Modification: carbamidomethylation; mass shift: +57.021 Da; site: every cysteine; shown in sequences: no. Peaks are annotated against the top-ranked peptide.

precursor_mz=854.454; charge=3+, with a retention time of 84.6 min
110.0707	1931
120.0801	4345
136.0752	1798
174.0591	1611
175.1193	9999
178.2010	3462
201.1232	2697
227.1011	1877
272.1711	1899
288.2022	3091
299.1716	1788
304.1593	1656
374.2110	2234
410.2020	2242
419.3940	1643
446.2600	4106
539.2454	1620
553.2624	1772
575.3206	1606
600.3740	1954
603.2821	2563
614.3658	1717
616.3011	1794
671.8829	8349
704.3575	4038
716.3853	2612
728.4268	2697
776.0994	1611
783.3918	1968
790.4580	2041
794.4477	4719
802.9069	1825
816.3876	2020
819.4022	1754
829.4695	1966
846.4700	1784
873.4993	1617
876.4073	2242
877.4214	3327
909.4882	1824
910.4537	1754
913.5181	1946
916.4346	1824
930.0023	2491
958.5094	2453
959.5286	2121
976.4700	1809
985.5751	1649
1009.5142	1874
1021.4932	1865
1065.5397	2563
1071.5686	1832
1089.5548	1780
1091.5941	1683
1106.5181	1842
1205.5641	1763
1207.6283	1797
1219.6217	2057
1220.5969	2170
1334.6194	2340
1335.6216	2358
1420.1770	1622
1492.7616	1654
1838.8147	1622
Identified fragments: 175.1193 [y1 +R]; 288.2022 [y2 +L]; 575.3206 [y5 +ASE]; 704.3575 [y6 +E]; 410.2020 [y7++ +D]; 876.4073 [y8 +G]; 1106.5181 [y10 +MV]; 1219.6217 [y11 +L]; 1334.6194 [y12 +D]; 446.2600 [b4]; 716.3853 [b7 +VGN]; 829.4695 [b8 +I]; 958.5094 [b9 +E]; 614.3658 [b11++ +IK(me2)]; 671.8829 [b12++ +D]; 728.4268 [b13++ +L]; 1335.6216 [y12 13C]
Candidates, best first:
- STTK(me2)VGNIEIK(me2)DLMVGDEASELR: 85%
Modifications: dimethylation on K4 and dimethylation on K11; Chemical formula: C109H189N29O39S; Monoisotopic mass: 2560.3418 Da; Backbone bonds with an ion: 13 of 22; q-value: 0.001; Observed mass: 2560.340 Da; Order not fixed by the main ion series: S1-K4, V5-N7, I10-K11, M14-V15, A19-E21

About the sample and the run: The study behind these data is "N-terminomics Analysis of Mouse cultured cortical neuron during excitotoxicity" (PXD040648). The sample was obtained from Mus musculus. The study asks which neuronal proteins are proteolytically processed during glutamate-induced excitotoxicity, using N-terminomics (TAILS) on cultured mouse cortical neurons. Untreated neurons and neurons treated with 100 µM glutamate, with or without 20 µM calpeptin, for 30 or 240 min were differentially dimethyl-labelled and combined 1:1, in three biological replicates. These runs appear to be fractions of a calpeptin plus glutamate, 240 min, replicate 3 mix. Sample conditions: strain: C57BL/6; material: primary cortical neurons (embryonic, 7 days in vitro); medium: neurobasal medium with B27; extract: N-terminal peptide enrichment (TAILS); fraction: fraction 2. The protease used was trypsin. Spectra were recorded on LTQ Orbitrap using HCD fragmentation.